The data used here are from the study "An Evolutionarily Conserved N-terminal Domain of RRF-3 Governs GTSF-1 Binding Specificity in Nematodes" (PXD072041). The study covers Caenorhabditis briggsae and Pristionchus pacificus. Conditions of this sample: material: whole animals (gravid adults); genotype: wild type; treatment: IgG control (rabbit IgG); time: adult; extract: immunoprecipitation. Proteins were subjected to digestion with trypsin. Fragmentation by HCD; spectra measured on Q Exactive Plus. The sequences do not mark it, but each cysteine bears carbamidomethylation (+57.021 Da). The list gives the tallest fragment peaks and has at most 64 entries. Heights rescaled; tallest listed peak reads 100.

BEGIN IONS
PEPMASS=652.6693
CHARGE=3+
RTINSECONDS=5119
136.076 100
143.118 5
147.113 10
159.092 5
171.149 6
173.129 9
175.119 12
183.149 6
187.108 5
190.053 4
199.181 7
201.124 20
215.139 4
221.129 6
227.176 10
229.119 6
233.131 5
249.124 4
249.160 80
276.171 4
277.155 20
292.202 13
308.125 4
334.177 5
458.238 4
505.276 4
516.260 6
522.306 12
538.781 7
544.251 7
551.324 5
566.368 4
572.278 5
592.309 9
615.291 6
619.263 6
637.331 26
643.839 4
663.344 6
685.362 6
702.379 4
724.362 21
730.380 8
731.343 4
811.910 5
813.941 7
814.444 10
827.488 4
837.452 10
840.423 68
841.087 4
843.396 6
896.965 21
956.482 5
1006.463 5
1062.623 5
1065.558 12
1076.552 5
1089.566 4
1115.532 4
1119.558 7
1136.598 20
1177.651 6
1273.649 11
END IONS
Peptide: YLGYSVHADIISDSLFR (prob. 99%)
Mods: none | Molecular formula: C90H134N22O27 | Calculated mass: 1954.9789 Da | Precursor error: +3.7 ppm | Matched intensity: 69% | Backbone bonds with an ion: 13 of 16 | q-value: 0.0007 | Measured neutral mass: 1954.986 Da
Peak labels: 136.076 Y immonium | 173.129 internal IS-CO | 175.119 y1 | 187.108 internal SV | 199.181 internal II-CO | 201.124 internal IS | 227.176 internal II | 229.119 internal DI | 249.160 a2 | 277.155 b2 | 308.125 internal GYS | 334.177 b3 | 505.276 y4-NH3 | 522.306 y4 | 637.331 y5 | 724.362 y6 | 730.380 y13++ | 811.910 y14++ | 837.452 y7 | 840.423 y15++ | 896.965 y16++ | 1006.463 b9 | 1065.558 y9 | 1136.598 y10 | 1273.649 y11